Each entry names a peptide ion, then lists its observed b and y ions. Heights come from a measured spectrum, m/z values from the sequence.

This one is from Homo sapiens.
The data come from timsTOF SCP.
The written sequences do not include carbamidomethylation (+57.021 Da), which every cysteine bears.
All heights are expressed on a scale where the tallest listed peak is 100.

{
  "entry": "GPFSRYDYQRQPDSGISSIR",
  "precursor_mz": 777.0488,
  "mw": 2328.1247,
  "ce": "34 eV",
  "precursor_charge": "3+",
  "m_z": [557.751, 608.326, 632.373, 635.802, 719.405, 753.887, 805.871, 823.373, 834.432, 892.932, 931.484, 934.440, 1059.543],
  "int": [58, 95, 41, 36, 53, 79, 54, 45, 44, 72, 100, 54, 38],
  "label": ["b(9)++", "y(11)++", "y(6)", "b(10)++", "y(7)", "y(13)++", "b(13)++", "b(7)", "y(8)", "y(15)++", "y(9)", "b(16)++", "y(10)"]
}

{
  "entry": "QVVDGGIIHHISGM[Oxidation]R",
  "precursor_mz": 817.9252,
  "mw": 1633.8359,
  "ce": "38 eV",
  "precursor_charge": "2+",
  "m_z": [228.134, 327.203, 442.230, 499.251, 782.441, 853.410, 1308.648, 1407.716],
  "int": [20, 100, 33, 19, 29, 25, 13, 7],
  "label": ["b(2)", "b(3)", "b(4)", "b(5)", "b(8)", "y(7)", "y(12)", "y(13)"]
}

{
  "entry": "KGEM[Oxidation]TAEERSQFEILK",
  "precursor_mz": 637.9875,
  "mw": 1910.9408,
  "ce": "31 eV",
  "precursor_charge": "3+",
  "m_z": [260.197, 315.166, 462.202, 563.249, 575.317, 634.286, 763.329, 770.341, 826.883, 883.425, 892.430, 1349.706],
  "int": [49, 38, 44, 39, 100, 40, 19, 46, 77, 53, 51, 33],
  "label": ["y(2)", "b(3)", "b(4)", "b(5)", "y(9)++", "b(6)", "b(7)", "b(13)++", "b(14)++", "b(15)++", "y(15)++", "y(11)"]
}

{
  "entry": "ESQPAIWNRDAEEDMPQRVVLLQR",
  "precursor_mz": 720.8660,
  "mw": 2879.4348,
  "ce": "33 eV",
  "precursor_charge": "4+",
  "m_z": [265.176, 345.140, 442.193, 620.371, 626.314, 677.885, 727.482, 742.406, 806.927],
  "int": [84, 100, 40, 94, 45, 36, 34, 76, 82],
  "label": ["y(4)++", "b(3)", "b(4)", "y(10)++", "b(6)", "y(11)++", "y(6)", "y(12)++", "y(13)++"]
}

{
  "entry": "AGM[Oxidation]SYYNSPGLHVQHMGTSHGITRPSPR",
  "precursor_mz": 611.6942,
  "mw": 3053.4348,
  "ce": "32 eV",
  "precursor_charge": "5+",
  "m_z": [276.101, 456.257, 510.789, 526.197, 554.305, 604.828, 633.339, 689.260, 697.314, 698.859, 767.389, 803.303, 831.418, 949.482, 1006.024, 1107.602, 1346.662],
  "int": [11, 39, 59, 19, 44, 58, 35, 36, 57, 11, 100, 33, 54, 42, 56, 5, 5],
  "label": ["b(3)", "y(4)", "y(9)++", "b(5)", "y(10)++", "y(11)++", "y(12)++", "b(6)", "b(13)++", "y(13)++", "y(14)++", "b(7)", "y(15)++", "y(17)++", "y(18)++", "y(10)", "y(24)++"]
}

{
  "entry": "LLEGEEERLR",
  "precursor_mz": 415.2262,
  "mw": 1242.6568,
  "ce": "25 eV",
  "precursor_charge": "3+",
  "m_z": [287.177, 288.203, 351.698, 356.218, 416.220, 444.304, 444.730, 509.252, 565.794, 573.347, 702.389, 888.453],
  "int": [12, 5, 15, 3, 20, 4, 27, 100, 68, 6, 6, 14],
  "label": ["y(4)++", "y(2)", "y(5)++", "b(3)", "y(6)++", "y(3)", "y(7)++", "y(8)++", "y(9)++", "y(4)", "y(5)", "y(7)"]
}